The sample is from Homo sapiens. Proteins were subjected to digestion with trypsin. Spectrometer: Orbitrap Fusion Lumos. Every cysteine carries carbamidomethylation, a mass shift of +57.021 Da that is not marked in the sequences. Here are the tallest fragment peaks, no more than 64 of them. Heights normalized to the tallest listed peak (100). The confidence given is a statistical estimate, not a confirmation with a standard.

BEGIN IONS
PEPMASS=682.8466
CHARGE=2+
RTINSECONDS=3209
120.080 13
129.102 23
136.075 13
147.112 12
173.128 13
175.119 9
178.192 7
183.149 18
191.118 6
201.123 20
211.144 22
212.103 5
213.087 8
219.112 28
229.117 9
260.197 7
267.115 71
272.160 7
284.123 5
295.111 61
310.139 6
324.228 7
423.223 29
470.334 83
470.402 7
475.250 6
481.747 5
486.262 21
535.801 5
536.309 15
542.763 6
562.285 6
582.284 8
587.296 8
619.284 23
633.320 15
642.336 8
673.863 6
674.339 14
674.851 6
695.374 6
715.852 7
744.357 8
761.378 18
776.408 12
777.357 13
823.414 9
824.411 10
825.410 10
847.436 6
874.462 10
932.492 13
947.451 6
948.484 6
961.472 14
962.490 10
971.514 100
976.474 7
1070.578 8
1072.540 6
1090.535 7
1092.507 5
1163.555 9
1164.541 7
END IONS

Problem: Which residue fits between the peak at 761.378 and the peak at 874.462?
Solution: Observed difference: 113.084. Matching residue: leucine or isoleucine (L/I). Residue mass: 113.084.

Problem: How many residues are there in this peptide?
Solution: Length: 12 residues.

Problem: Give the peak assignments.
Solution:
| m/z | ion |
|---|---|
| 129.102 | y1-H2O+ |
| 136.075 | Imm-Y |
| 147.112 | y1+ |
| 183.149 | internal-PL-CO |
| 211.144 | internal-PL |
| 267.115 | a2+ |
| 295.111 | b2+ |
| 475.250 | y4+ |
| 486.262 | y9++ |
| 562.285 | y5+ |
| 633.320 | y6+ |
| 674.339 | parent-NH3++ |
| 744.357 | y7-NH3+ |
| 761.378 | y7+ |
| 874.462 | y8+ |
| 961.472 | b9+ |
| 971.514 | y9+ |
| 1070.578 | y10+ |

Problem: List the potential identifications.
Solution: YMVPLQASAQEK [99%]

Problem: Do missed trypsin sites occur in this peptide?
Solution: There are none.

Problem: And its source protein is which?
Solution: Solute carrier family 22 member 6 (SLC22A6, Q4U2R8), residues 549 to 560.

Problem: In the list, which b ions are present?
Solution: b2 and b9.